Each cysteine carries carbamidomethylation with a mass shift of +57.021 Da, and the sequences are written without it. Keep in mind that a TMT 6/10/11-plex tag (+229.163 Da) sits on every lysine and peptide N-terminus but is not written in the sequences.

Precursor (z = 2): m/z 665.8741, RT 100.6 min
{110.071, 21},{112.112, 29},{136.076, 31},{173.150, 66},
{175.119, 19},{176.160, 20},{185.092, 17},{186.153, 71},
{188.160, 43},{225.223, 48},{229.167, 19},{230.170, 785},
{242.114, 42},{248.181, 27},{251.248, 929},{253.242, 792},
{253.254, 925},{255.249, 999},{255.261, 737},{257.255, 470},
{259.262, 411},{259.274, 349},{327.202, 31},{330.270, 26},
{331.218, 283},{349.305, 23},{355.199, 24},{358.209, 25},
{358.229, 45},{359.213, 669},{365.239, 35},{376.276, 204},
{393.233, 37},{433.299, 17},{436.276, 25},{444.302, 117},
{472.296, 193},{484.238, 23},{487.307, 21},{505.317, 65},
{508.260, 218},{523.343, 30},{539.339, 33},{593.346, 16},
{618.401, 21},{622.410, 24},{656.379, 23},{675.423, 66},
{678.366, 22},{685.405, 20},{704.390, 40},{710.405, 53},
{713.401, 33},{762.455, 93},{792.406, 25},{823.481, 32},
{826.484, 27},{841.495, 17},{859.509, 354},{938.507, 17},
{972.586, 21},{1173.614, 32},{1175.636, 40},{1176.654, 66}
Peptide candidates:
  YDIGNYK - fairly high, 90%
Matched intensity: 15%
Backbone bonds with an ion: 6 of 6
Species: Mytilus galloprovincialis
Observed mass: 1329.734 Da
Order taken from the database: none
Fragment assignments: 136.08 = Y immonium; 230.17 = whole tag; 365.24 = a1; 376.28 = y1; 393.23 = b1; 508.26 = b2; 539.34 = y2; 593.35 = a3; 678.37 = b4; 710.41 = y4; 792.41 = b5; 823.48 = y5; 938.51 = y6

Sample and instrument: Sample organism: Mytilus galloprovincialis. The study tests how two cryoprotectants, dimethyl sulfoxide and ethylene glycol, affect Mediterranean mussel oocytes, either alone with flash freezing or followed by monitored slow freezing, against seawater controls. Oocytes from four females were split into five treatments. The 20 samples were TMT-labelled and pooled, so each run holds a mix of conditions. Protein digestion was performed with trypsin. Recorded on LTQ Orbitrap Elite.